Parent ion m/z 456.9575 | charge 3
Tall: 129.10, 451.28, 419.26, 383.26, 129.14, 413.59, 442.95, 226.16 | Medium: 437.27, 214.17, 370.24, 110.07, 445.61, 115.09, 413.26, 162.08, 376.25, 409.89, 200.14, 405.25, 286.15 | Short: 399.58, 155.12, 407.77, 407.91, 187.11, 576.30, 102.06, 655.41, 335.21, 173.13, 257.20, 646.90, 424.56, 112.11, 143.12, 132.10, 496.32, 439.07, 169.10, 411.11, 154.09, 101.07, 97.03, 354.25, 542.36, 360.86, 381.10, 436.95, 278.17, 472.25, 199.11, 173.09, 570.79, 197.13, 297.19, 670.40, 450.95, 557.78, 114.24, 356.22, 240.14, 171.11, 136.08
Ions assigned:
132.10 → y1 +L
407.77 → y6 2+
542.36 → y8 2+ +IR
286.15 → b2 +RE
278.17 → b4 2+ +IR
356.22 → b5 2+ +R
450.95 → precursor-H2O 3+
451.28 → precursor-NH3 3+
102.06 → immonium E
Proposed peptides:
1. REIRRKLREL 40%
2. RELRRKIREL 40%
I/L variants: identical fragment masses.

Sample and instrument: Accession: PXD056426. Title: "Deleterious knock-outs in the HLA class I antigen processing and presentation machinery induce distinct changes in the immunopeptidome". The sample was taken from Homo sapiens. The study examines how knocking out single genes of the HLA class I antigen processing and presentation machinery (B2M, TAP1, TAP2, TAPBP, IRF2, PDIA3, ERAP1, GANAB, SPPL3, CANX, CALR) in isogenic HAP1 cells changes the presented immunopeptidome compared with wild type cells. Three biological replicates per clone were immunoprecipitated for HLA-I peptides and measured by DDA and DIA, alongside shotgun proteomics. Sample details: strain: HAP1; material: cultured cells; extract: HLA class I immunopeptides (W6/32 immunoprecipitation). The analysis was done without digesting the sample with a protease. Instrument used: Q Exactive HF. Fragmentation used: HCD.